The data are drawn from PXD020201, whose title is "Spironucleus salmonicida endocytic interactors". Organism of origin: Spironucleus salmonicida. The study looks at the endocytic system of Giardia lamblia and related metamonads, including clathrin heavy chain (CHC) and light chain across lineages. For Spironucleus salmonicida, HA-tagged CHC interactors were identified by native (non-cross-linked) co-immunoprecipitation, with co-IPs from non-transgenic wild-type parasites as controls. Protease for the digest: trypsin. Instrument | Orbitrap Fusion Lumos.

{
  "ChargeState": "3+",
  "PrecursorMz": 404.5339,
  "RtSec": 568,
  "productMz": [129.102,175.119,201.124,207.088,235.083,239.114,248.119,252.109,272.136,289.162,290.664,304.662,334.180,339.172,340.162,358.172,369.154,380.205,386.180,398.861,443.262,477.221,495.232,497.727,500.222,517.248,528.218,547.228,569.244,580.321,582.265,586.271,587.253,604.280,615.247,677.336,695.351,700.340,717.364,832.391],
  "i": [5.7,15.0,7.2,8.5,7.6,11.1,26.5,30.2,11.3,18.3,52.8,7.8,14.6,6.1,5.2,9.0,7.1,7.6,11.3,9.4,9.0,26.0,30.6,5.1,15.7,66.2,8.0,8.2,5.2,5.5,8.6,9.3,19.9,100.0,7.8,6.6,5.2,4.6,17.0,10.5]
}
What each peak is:
175.119	y1
289.162	y2
517.248	y4
604.280	y5
717.364	y6
832.391	y7
252.109	b2
380.205	b3
495.232	b4
248.119	b4^2
304.662	b5^2
695.351	b6
272.136	y2-NH3
386.180	y3-NH3
500.222	y4-NH3
586.271	y5-H2O
587.253	y5-NH3
700.340	y6-NH3
235.083	b2-NH3
477.221	b4-H2O
239.114	b4-H2O^2
677.336	b6-H2O
339.172	b6-H2O^2
398.861	parent-NH3^3
201.124	int IS
358.172	int NKD
Possible identities: {"HNKDISNNNR": "99%"}
PTMs: none
Elemental formula: C47H78N20O18
Calculated mass: 1210.5803 Da
Precursor mass error: -0.4 ppm
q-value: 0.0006
Neutral mass: 1210.580 Da
Residues whose order the peaks leave open: H1-N2